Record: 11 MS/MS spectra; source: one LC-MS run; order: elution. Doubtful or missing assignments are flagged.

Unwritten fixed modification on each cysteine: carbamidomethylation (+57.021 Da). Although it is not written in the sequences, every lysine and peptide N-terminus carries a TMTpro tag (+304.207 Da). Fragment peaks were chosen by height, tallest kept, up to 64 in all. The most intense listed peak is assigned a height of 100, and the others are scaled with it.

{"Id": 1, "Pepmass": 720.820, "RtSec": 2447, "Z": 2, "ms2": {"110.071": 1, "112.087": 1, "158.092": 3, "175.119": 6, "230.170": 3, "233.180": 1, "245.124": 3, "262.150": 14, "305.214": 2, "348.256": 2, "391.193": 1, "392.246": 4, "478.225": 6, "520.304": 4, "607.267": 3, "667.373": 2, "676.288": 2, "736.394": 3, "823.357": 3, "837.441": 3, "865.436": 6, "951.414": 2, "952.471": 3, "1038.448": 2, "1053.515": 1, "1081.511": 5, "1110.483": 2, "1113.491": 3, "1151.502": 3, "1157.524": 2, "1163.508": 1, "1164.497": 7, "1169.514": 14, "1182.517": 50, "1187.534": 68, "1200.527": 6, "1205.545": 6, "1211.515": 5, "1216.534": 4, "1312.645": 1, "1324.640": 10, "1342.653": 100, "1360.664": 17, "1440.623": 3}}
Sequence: SQFS[+79.9663]ESESR, 0.99
Monoisotopic mass: 1439.6254 Da
Measured neutral mass: 1439.625 Da
Matched peaks:
262.150 → y2
478.225 → y4
175.119 → y1
865.436 → b5-H3PO4
1081.511 → b7-H3PO4
392.246 → b1
520.304 → b2
952.471 → b6-H3PO4
607.267 → y5
1440.623 → precursor
823.357 → y7-H3PO4
736.394 → b4-H3PO4
158.092 → y1-NH3
245.124 → y2-NH3
305.214 → tag ion
667.373 → b3
951.414 → y8-H3PO4
676.288 → y6-H3PO4
112.087 → imm. R-NH3
391.193 → y3

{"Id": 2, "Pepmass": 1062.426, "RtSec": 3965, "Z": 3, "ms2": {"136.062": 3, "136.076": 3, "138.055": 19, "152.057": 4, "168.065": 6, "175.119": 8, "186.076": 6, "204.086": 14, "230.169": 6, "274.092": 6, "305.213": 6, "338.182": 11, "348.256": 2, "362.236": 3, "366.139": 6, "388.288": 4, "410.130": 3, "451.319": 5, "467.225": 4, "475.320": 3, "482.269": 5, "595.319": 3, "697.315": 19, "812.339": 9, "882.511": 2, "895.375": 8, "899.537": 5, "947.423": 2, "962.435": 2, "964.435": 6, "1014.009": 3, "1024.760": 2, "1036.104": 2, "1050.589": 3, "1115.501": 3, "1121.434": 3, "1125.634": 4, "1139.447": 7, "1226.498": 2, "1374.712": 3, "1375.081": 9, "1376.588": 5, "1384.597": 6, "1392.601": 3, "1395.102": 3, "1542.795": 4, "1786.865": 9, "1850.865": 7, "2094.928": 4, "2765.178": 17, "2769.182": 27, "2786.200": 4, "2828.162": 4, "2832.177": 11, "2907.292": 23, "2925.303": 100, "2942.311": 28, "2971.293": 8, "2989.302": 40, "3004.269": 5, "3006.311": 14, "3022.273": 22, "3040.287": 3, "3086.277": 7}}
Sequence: GLM[+15.9949]AGGRPEGQYS[+79.9663]EDEDT[+79.9663]DTEEYR, 0.98
Monoisotopic mass: 3184.2542 Da
Taxon: Rattus norvegicus
Measured neutral mass: 3184.256 Da
Matched peaks:
697.315 → y5
338.182 → y2
812.339 → y6
895.375 → y7-H3PO4
175.119 → y1
1139.447 → y9-H3PO4
1850.865 → b15-H3PO4
305.213 → tag ion
482.269 → b7 2+
899.537 → b7-CH4SO
467.225 → y3
1125.634 → b9-CH4SO
2094.928 → b17-H3PO4
362.236 → b1
1374.712 → b11
136.076 → imm. Y
595.319 → b9 2+
475.320 → b2

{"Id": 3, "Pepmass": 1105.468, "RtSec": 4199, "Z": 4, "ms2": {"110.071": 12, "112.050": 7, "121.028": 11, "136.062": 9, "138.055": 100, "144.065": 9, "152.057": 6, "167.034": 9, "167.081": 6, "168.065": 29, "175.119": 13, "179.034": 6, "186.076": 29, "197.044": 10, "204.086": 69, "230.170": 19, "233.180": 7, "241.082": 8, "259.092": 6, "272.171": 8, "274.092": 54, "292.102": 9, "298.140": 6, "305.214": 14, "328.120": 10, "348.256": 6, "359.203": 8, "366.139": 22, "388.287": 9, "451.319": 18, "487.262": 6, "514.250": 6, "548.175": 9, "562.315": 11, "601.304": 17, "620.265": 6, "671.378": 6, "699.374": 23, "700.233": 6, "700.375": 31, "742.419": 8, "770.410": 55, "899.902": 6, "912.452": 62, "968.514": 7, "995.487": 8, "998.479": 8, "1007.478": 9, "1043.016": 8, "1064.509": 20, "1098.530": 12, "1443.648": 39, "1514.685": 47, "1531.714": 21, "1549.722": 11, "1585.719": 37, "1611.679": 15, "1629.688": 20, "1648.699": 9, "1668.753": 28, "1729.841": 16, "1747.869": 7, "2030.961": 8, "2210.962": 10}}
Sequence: EGAHAPCASEEAATES[+79.9663]SESGSTLQPPSADST[+79.9663]PDVNQSPR, 0.15; else EGAHAPCASEEAATESS[+79.9663]ESGSTLQPPSADST[+79.9663]PDVNQSPR, 0.15; else EGAHAPCASEEAATESSES[+79.9663]GSTLQPPSADST[+79.9663]PDVNQSPR, 0.15; else EGAHAPCASEEAATESSESGS[+79.9663]TLQPPSADST[+79.9663]PDVNQSPR, 0.10
The peaks do not settle the modification site.
Measured neutral mass: 4417.843 Da
Matched peaks under the best match:
912.452 → y8
770.410 → b5
1514.685 → b12
1443.648 → b11
1585.719 → b13
700.375 → y6
1668.753 → b14-H2O
699.374 → b4
1629.688 → y15-H2O
601.304 → y5
1611.679 → b29-NH3 2+
305.214 → tag ion
175.119 → y1
110.071 → imm. H
1098.530 → b8
1549.722 → y15-H3PO4
562.315 → b3
359.203 → y3
995.487 → y9-H3PO4
272.171 → y2
241.082 → int(EE-H2O)
742.419 → a5
671.378 → a4
487.262 → y4
259.092 → int(EE)
514.250 → b7 2+

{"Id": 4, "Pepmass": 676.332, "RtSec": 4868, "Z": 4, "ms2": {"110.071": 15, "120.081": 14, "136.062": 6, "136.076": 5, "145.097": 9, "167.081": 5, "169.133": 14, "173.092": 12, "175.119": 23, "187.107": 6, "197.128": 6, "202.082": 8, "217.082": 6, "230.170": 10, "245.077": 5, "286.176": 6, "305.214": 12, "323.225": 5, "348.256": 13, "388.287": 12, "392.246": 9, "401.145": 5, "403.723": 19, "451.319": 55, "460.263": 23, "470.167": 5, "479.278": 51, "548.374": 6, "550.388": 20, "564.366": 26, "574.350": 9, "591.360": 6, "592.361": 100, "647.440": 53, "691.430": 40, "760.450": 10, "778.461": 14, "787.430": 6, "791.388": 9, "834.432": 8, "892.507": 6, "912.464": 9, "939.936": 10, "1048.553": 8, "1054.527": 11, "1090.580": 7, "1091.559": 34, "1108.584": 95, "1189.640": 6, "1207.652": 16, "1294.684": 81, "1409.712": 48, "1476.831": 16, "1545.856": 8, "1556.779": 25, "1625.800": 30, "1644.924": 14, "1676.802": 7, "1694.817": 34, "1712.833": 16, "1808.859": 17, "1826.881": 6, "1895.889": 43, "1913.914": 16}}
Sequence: SSIVSNSS[+79.9663]FDSVPVSLHDERR, 0.70; else SSIVSNS[+79.9663]SFDSVPVSLHDERR, 0.25
The peaks do not settle the modification site.
Taxon: Rattus norvegicus
Measured neutral mass: 2701.299 Da
Matched peaks under the best match:
592.361 → b3
1108.584 → y9
1294.684 → y11
479.278 → b2
1409.712 → y12
691.430 → b4
1091.559 → y9-NH3
1625.800 → y14-H3PO4
564.366 → a3
1556.779 → y13
460.263 → y3
175.119 → y1
1712.833 → y15-H3PO4
1913.914 → y17-H3PO4
1207.652 → y10
110.071 → imm. H
120.081 → imm. F
169.133 → int(VP-CO)
778.461 → b5
305.214 → tag ion
760.450 → b5-H2O
574.350 → b3-H2O
392.246 → b1
912.464 → y7
202.082 → int(SN)
1048.553 → b8-H3PO4
1090.580 → y9-H2O
892.507 → b6
1189.640 → y10-H2O
217.082 → int(DE-CO)
197.128 → int(VP)
1826.881 → y16-H3PO4
187.107 → int(VS)
245.077 → int(DE)

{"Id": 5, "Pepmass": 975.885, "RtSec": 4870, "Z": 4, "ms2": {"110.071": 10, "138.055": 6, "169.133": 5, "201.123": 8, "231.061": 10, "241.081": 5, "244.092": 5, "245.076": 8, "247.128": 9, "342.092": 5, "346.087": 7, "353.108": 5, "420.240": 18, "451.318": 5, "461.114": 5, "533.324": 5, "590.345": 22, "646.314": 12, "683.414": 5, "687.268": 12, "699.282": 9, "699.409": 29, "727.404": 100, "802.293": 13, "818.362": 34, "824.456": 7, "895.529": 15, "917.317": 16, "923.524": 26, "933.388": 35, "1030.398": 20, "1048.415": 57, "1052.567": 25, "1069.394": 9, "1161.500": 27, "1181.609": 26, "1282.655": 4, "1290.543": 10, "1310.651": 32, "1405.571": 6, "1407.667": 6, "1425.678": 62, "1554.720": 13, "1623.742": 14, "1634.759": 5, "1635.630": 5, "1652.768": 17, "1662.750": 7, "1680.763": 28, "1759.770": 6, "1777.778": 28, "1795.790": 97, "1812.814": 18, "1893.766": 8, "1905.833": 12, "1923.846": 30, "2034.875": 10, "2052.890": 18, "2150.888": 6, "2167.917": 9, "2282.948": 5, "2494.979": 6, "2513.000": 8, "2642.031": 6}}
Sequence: DLGHPVEEEDES[+79.9663]GDQEDDDDELDDGDRDQDI, 0.99
Monoisotopic mass: 3899.5099 Da
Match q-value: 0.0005
Taxon: Rattus norvegicus
Measured neutral mass: 3899.511 Da
Matched peaks:
727.404 → b4
1795.790 → b14-H3PO4
1425.678 → b10
1048.415 → y9
933.388 → y8
818.362 → y7
1310.651 → b9
1923.846 → b15-H3PO4
699.409 → a4
1680.763 → b13-H3PO4
1161.500 → y10
1181.609 → b8
923.524 → b6
1052.567 → b7
590.345 → b3
1030.398 → y9-H2O
2052.890 → b16-H3PO4
420.240 → b1
895.529 → a6
1623.742 → b12-H3PO4
1554.720 → b11
646.314 → y5
110.071 → imm. H
231.061 → int(DD)
1290.543 → y11
247.128 → y2
2167.917 → b17-H3PO4
699.282 → int(PVEEED)
2513.000 → b20-H3PO4
245.076 → int(ED)
1893.766 → b14
824.456 → b5
346.087 → int(DDD)
1405.571 → y12
2642.031 → b21-H3PO4
1407.667 → b10-H2O
2282.948 → b18-H3PO4
244.092 → int(DQ)
1635.630 → y14
533.324 → b2
461.114 → int(DDDD)
1282.655 → a9

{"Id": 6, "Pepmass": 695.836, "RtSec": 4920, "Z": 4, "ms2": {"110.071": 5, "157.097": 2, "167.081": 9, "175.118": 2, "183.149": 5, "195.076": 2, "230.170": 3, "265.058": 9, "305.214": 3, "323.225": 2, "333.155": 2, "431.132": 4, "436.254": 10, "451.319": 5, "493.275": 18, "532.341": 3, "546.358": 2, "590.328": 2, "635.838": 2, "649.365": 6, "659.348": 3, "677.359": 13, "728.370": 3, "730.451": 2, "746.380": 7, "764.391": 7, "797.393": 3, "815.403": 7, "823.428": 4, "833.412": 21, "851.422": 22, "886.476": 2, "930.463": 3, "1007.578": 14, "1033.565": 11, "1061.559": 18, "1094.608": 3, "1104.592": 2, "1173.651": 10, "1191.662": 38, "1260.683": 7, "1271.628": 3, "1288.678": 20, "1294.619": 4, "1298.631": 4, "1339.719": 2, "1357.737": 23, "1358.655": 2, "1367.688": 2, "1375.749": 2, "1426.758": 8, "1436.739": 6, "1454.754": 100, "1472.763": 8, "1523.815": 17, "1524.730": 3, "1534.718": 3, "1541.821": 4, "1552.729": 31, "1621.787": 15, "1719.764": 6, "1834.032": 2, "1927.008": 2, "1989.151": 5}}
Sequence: MGPSSSPIPS[+79.9663]PS[+79.9663]PSPTDSKR, 0.95
Monoisotopic mass: 2779.3150 Da
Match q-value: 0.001
Taxon: Rattus norvegicus
Measured neutral mass: 2779.315 Da
Matched peaks:
1191.662 → y8
1357.737 → y10-H3PO4
851.422 → b6
833.412 → b6-H2O
1061.559 → b8
493.275 → b2
1621.787 → y12-H3PO4
1007.578 → y6
677.359 → b4
1033.565 → a8
436.254 → b1
1173.651 → y8-H2O
265.058 → int(PS[+79.9663])
1260.683 → y9-H3PO4
764.391 → b5
746.380 → b5-H2O
1719.764 → y12
649.365 → a4
823.428 → a6
1524.730 → y11-H3PO4
1094.608 → y7
659.348 → b4-H2O
930.463 → b7-H2O
305.214 → tag ion
175.118 → y1
1358.655 → y9
590.328 → b3

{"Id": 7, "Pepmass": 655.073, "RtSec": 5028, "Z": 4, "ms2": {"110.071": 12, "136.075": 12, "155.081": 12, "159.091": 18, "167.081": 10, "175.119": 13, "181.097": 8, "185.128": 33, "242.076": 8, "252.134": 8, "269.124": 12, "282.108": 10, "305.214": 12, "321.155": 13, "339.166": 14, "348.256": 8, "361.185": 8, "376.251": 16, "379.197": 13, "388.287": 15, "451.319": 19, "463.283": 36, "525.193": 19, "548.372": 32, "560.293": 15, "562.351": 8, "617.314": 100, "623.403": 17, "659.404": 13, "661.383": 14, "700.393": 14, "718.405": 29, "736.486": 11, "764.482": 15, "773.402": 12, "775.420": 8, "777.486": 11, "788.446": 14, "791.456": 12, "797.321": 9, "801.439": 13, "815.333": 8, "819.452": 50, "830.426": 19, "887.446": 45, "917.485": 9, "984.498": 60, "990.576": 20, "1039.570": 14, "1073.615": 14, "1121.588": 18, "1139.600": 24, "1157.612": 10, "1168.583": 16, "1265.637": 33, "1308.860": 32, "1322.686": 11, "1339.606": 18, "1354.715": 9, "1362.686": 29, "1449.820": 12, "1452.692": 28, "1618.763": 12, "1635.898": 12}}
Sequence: ASPTGTPGTT[+79.9663]PPPSPGGGVGGAAWR, 0.70; else ASPTGTPGT[+79.9663]TPPPSPGGGVGGAAWR, 0.25
The peaks do not settle the modification site.
Taxon: Rattus norvegicus
Measured neutral mass: 2616.263 Da
Matched peaks under the best match:
617.314 → y6
984.498 → y11
819.452 → b6
887.446 → y10
463.283 → b2
1265.637 → y14
718.405 → b5
1362.686 → y15
830.426 → y9
159.091 → imm. W
376.251 → b1
1168.583 → y13
560.293 → y5
339.166 → int(PSPG)
700.393 → b5-H2O
661.383 → b4
379.197 → int(PPPS)
801.439 → b6-H2O
175.119 → y1
155.081 → int(PG)
773.402 → y8
269.124 → int(PGGG)
791.456 → a6
305.214 → tag ion
1157.612 → b10-H3PO4
348.256 → a1

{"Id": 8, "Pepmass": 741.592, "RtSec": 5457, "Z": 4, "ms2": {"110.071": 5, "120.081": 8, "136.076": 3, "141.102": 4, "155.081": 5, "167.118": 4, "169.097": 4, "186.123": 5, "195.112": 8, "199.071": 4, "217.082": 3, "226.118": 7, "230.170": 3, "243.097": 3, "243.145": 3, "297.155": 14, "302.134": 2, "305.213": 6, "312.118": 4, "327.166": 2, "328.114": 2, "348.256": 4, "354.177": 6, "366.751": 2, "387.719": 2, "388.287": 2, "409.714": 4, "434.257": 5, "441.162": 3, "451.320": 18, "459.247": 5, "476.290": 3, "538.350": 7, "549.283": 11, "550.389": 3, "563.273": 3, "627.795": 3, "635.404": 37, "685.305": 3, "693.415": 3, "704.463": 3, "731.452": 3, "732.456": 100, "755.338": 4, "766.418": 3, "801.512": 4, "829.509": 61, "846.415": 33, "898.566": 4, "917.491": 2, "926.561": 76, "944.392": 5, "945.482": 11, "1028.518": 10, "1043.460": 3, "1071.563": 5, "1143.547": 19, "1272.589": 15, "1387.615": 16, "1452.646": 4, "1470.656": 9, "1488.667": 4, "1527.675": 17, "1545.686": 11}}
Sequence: EDLS[+79.9663]DVT[+79.9663]DEDTGPAQPPPPSK, 0.50; else EDLS[+79.9663]DVTDEDT[+79.9663]GPAQPPPPSK, 0.45
The peaks do not settle the modification site.
Taxon: Rattus norvegicus
Measured neutral mass: 2962.339 Da
Matched peaks under the best match:
732.456 → y4
926.561 → y6
829.509 → y5
635.404 → y3
846.415 → b5-H3PO4
451.320 → y1
297.155 → int(PAQ)
549.283 → b2
945.482 → b6-H3PO4
195.112 → int(PP)
538.350 → y2
226.118 → int(QP)
354.177 → int(GPAQ)
305.213 → tag ion
155.081 → int(GP)
434.257 → b1
944.392 → b5
141.102 → int(PA-CO)
169.097 → int(PA)
167.118 → int(PP-CO)
199.071 → int(DT-H2O)
217.082 → int(DT)
1043.460 → b6
327.166 → int(TGPA)

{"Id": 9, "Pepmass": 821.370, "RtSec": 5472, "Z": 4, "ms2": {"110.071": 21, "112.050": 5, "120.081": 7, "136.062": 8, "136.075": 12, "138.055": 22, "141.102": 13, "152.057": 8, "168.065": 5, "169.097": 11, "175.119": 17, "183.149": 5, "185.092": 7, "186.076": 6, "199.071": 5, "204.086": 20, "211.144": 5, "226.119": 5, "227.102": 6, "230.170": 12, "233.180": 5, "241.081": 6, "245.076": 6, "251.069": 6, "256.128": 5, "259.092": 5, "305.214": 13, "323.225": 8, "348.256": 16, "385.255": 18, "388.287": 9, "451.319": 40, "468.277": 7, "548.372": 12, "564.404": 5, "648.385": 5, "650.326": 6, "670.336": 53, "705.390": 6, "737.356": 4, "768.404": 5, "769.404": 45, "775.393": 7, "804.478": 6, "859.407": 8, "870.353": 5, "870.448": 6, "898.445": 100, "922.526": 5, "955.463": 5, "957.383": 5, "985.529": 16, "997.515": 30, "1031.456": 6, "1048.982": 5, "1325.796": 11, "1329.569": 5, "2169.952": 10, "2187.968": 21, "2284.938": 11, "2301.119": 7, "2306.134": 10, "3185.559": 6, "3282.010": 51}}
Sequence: YSDVEVPASVTGHSFASDGDSGTCS[+79.9663]PLR, 0.80; else YSDVEVPASVTGHSFASDGDSGT[+79.9663]CSPLR, 0.05
The peaks do not settle the modification site.
Taxon: Rattus norvegicus
Measured neutral mass: 3281.451 Da
Matched peaks under the best match:
898.445 → b5
670.336 → b3
769.404 → b4
997.515 → b6
110.071 → imm. H
2187.968 → y22-H3PO4
385.255 → y3
175.119 → y1
141.102 → int(PA-CO)
305.214 → tag ion
136.075 → imm. Y
169.097 → int(PA)
859.407 → y8-H3PO4
120.081 → imm. F
468.277 → b1
1031.456 → y10-H3PO4
870.448 → a5
183.149 → int(PL-CO)
957.383 → y8
256.128 → int(PAS)
870.353 → y7
211.144 → int(PL)

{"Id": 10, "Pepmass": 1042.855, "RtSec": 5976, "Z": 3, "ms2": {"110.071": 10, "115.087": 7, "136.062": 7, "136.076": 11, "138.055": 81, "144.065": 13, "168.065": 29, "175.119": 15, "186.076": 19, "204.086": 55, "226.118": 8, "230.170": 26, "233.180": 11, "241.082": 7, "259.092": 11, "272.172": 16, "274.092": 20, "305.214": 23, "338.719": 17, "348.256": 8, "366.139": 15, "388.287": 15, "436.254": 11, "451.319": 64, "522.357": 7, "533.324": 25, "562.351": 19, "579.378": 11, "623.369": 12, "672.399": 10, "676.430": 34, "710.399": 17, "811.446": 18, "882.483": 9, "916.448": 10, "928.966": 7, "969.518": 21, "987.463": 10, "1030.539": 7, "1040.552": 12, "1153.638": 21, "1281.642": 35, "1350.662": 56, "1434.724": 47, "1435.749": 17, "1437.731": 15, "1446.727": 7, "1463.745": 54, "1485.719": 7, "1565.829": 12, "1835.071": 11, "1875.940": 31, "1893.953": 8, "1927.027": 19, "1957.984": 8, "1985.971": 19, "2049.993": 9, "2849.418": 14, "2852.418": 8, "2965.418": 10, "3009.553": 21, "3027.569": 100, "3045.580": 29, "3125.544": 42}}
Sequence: MASESTVRDS[+79.9663]LPSLDLASATSGDK, 0.50; else MAS[+79.9663]ESTVRDSLPSLDLASATSGDK, 0.25; else MASES[+79.9663]TVRDSLPSLDLASATSGDK, 0.15
The peaks do not settle the modification site.
Taxon: Rattus norvegicus
Measured neutral mass: 3125.543 Da
Matched peaks under the best match:
451.319 → y1
1350.662 → b10-H3PO4
1463.745 → b11-H3PO4
1281.642 → b9
1875.940 → b15-H3PO4
305.214 → tag ion
969.518 → y7
1153.638 → y9
811.446 → y5
710.399 → y4
623.369 → y3
1565.829 → y13
1040.552 → y8
436.254 → b1
987.463 → b15 2+
882.483 → y6
1030.539 → b17-H3PO4 2+

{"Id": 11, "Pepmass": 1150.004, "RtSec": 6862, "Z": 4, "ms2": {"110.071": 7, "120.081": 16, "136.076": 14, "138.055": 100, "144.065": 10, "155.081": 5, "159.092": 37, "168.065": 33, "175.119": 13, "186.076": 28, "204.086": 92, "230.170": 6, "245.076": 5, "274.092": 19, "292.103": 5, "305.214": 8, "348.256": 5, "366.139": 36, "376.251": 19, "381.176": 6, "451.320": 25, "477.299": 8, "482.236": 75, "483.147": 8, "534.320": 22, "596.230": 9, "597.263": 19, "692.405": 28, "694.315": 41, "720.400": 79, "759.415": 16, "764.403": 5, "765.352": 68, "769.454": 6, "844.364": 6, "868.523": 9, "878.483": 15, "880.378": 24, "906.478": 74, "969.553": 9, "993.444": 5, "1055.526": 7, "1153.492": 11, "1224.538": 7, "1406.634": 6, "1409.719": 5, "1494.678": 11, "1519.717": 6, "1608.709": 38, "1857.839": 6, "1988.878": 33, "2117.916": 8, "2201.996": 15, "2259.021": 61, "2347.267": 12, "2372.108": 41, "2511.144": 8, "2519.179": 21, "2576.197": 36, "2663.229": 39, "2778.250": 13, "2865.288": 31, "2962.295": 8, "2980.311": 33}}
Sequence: ATGWWSS[+79.9663]DDNLDSDSGFLGGRPPGEPGGPFCLDAPDGSYR, 0.55; else ATGWWS[+79.9663]SDDNLDSDSGFLGGRPPGEPGGPFCLDAPDGSYR, 0.45
The peaks do not settle the modification site.
Taxon: Rattus norvegicus
Measured neutral mass: 4595.987 Da
Matched peaks under the best match:
720.400 → b4
482.236 → y4
906.478 → b5
765.352 → y7
2259.021 → y22
2372.108 → y23
694.315 → y6
2663.229 → y26
1608.709 → y15
159.092 → imm. W
2576.197 → y25
2980.311 → y29
1988.878 → y19
2865.288 → y28
692.405 → a4
880.378 → y8
534.320 → b3
2519.179 → y24
597.263 → y5
376.251 → b1
120.081 → imm. F
878.483 → a5
2201.996 → y21
136.076 → imm. Y
2778.250 → y27
175.119 → y1
1494.678 → b26-H3PO4 2+
1153.492 → y10
477.299 → b2
2511.144 → b21-H3PO4
305.214 → tag ion
2962.295 → y29-H2O
381.176 → int(PPGE)
1519.717 → b11-H3PO4
1406.634 → b10-H3PO4
348.256 → a1
155.081 → int(PG)

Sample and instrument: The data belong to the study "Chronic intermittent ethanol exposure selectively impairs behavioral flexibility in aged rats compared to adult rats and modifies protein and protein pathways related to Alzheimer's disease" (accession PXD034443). Source species: Rattus norvegicus. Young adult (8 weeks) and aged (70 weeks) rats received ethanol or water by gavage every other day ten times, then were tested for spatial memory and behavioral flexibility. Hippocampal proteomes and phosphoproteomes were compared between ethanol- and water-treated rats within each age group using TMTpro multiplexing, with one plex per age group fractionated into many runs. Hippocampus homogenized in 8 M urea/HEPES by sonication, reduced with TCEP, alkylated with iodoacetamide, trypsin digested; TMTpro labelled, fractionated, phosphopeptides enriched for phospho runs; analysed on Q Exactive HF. Recorded for this sample: material: hippocampus; time: aged (70 weeks old at start); extract: phosphopeptide enrichment; tmt mix: ethanol gavage and water gavage rats; fraction: 11. Proteolytic enzyme: trypsin. The mass spectrometer used for acquisition was Q Exactive HF.